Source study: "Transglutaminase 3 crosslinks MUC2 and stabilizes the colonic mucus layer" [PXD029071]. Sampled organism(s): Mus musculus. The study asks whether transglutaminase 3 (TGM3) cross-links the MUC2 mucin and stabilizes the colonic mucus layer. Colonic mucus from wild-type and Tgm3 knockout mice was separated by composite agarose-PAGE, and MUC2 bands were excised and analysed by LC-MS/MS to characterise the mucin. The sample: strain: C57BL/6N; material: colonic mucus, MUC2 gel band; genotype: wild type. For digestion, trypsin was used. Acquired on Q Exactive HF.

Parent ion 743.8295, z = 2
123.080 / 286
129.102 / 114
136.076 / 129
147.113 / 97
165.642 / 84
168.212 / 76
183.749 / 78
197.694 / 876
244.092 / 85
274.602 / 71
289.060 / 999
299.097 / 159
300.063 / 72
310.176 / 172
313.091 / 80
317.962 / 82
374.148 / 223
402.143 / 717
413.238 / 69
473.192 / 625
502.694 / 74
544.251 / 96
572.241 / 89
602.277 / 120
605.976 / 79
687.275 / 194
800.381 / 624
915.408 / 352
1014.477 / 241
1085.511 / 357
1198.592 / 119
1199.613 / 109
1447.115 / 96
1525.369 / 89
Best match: C[Trioxidation]HLAVDPTEYYK
P(correct): 90%
PTMs: trioxidation on C1; Elemental formula: C65H95N15O23S; Theoretical neutral mass: 1485.6446 Da; Precursor mass error: -0.1 ppm; Intensity explained: 60%; Backbone bonds with an ion: 8 of 11; From protein: Mucin-2 (Muc2, Q80Z19); Organism: Mus musculus; Observed mass: 1485.644 Da; Stretches of unproven order: C1-H2, P7-T8, E9-Y10
Interpreted peaks:
m/z 147.113: y1 +K
m/z 310.176: y2 +Y
m/z 602.277: y4 +EY
m/z 800.381: y6 +PT
m/z 915.408: y7 +D
m/z 1014.477: y8 +V
m/z 1085.511: y9 +A
m/z 1198.592: y10 +L
m/z 289.060: b2 +C[Trioxidation]H
m/z 402.143: b3 +L
m/z 572.241: b5 +AV
m/z 687.275: b6 +D
m/z 129.102: y1-H2O
m/z 374.148: a3
m/z 544.251: a5
m/z 136.076: imm Y